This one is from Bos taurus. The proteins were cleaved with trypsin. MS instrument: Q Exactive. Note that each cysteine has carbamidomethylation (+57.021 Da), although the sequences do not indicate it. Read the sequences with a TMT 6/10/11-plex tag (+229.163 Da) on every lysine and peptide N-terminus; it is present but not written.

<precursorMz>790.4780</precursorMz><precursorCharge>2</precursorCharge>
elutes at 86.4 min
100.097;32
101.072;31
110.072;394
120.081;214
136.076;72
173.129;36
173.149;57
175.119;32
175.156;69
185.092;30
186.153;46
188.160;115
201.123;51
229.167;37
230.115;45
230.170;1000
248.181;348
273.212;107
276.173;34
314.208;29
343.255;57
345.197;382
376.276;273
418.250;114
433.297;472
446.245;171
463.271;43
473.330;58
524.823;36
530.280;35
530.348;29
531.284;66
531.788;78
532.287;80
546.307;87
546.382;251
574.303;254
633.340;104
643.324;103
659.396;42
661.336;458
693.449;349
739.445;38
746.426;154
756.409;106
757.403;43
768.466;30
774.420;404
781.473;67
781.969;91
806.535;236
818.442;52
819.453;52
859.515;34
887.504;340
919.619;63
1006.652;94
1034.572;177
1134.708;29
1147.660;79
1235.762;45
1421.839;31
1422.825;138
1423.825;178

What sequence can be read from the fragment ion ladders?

Neutral precursor mass: 1578.941 Da, from m/z 790.4780 at charge 2+.

With water plus a proton (19.018) as the starting point, the y ladder from the C-terminus reads:
y1 376.276: +357.258 = K(+229.16)
y2 433.297: +57.021 = G
y3 546.382: +113.085 = L/I
y4 693.449: +147.067 = F
y5 806.535: +113.086 = L/I
y6 919.619: +113.084 = L/I
y7 1006.652: +87.033 = S
y8 1134.708: +128.056 = Q
y9 1235.762: +101.054 = T
Remaining mass between the last y ion and MH+: 344.19 = D with the terminal +229.16

The b-ion series, read from the N-terminus, with a start of 1.007 (one proton):
b1 345.197: +344.190 = D with the terminal +229.16
b2 446.245: +101.048 = T
b3 574.303: +128.058 = Q
b4 661.336: +87.033 = S
b5 774.420: +113.084 = L/I
b6 887.504: +113.084 = L/I
b7 1034.572: +147.068 = F
b8 1147.660: +113.088 = L/I
Spacing between the final b ion and MH+ minus water: 414.28 = a gap that fits G + K(+229.16) (order open)

It matches DTQSIIFLGK, which is 1578.939 Da by calculation. These steps cannot tell L from I.

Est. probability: 0.99
Fragment matches:
ion	m/z
whole tag	230.170
y2	433.297
b4	661.336
b5	774.420
b1	345.197
y4	693.449
b6	887.504
y1	376.276
b3	574.303
y3	546.382
y5	806.535
immonium F	120.081
b7	1034.572
b2	446.245
a5	746.426
a2	418.250
b5-H2O	756.409
a4	633.340
b4-H2O	643.324
y7	1006.652
precursor-NH3++	781.969
a3	546.307
b8	1147.660
precursor-H2O++	781.473
y6	919.619
SI internal	201.123
TQ internal	230.115
y9	1235.762
SI-CO internal	173.129
a6	859.515
immonium Q	101.072
y8	1134.708
SII internal	314.208